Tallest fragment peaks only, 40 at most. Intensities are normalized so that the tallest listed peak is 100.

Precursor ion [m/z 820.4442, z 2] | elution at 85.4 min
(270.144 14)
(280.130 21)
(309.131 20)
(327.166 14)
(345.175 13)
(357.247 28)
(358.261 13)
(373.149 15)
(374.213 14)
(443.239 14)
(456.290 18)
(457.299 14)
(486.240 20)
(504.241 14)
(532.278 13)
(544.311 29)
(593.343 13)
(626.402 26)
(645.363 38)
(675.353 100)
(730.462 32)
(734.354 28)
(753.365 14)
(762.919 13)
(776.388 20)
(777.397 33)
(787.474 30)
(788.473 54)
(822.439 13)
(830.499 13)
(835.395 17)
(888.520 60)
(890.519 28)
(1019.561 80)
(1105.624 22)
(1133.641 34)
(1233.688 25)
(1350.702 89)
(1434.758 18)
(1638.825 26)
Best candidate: YGSVTIMTGPLYLPK
Probability correct: 90%
Chemical formula: C77H122N16O21S
Precursor error: +2.9 ppm
Intensity explained: 30%
Backbone bonds with an ion: 6 of 14
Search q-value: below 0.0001
Source protein: Nuclease 1, mitochondrial (pnu1, Q10480)
Location: 192-206
Residues whose order the peaks leave open: Y1-V4, T5-I6, P10-Y12, L13-K15
Peak identities:
a3 280.130
internal GSVT 345.175
y3 357.247
y6 730.462
b7-H2O 734.354
y7 787.474
b8-H2O 835.395
y8 888.520
y9 1019.561
y11 1233.688

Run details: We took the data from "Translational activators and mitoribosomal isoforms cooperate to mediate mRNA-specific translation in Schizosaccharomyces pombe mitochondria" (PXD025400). The sample derives from Schizosaccharomyces pombe 927. Sample details: material: mitochondria; extract: anti-cMyc immunoprecipitate. Digest: trypsin. Acquired on timsTOF Pro.